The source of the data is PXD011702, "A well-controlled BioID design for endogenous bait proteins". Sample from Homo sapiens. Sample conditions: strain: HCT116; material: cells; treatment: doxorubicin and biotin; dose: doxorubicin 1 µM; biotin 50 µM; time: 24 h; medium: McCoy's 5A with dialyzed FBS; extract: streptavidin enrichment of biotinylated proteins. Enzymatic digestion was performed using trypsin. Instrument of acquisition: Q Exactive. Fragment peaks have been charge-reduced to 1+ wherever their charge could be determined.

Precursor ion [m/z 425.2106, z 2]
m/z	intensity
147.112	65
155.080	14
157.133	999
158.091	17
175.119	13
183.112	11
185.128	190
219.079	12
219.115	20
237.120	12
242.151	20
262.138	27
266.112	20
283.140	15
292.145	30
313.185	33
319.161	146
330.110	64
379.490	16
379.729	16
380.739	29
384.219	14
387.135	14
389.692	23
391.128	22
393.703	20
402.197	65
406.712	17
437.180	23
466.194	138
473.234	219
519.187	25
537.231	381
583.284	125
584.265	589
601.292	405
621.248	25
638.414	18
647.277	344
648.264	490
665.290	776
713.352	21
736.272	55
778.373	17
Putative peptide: AIQAM[Oxidation]GDK (99%)
Molecular formula: C34H60N10O13S
Matched intensity: 78%
Bond coverage: 7 of 7
Protein match: Propionyl-CoA carboxylase alpha chain, mitochondrial (PCCA, P05165)
Organism: Homo sapiens
Stretches of unproven order: none
Ions assigned:
mz,ion
147.112,y1
157.133,a2
185.128,b2
219.079,AM[Oxidation] internal
242.151,IQ internal
262.138,y2
313.185,b3
319.161,y3
384.219,b4
389.692,y7^2
391.128,AM[Oxidation]GD internal
402.197,y4-64
466.194,y4
473.234,y5-64
537.231,y5
601.292,y6-64
647.277,y6-18
648.264,y6-17
665.290,y6
778.373,y7